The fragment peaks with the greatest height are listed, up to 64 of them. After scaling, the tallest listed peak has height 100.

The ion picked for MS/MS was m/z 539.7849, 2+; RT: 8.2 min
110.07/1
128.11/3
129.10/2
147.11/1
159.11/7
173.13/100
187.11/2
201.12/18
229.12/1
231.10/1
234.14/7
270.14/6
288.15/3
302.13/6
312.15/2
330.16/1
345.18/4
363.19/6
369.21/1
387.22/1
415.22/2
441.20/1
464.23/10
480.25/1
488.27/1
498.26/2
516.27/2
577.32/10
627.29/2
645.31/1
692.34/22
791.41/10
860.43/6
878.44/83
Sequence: SISVDLTESK
Confidence: 0.99
Share of listed intensity explained: 95%
Bond coverage: 8 of 9
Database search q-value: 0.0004
Marked peaks: y(1) = 147.11, y(2) = 234.14, y(3) = 363.19, y(4) = 464.23, y(5) = 577.32, y(6) = 692.34, y(7) = 791.41, y(8) = 878.44, b(2) = 201.12, b(3) = 288.15, b(4) = 387.22, y(1)-H2O = 129.10, y(3)-H2O = 345.18, y(8)-H2O = 860.43, b(3)-H2O = 270.14, b(4)-H2O = 369.21, a(2) = 173.13, internal SV-CO = 159.11, internal SV = 187.11, internal DL = 229.12, internal TE = 231.10, internal SVD = 302.13, internal DLT-H2O = 312.15, internal DLT = 330.16

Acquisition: Enzymatic digestion was performed using trypsin. Spectrometer: Orbitrap Fusion Lumos.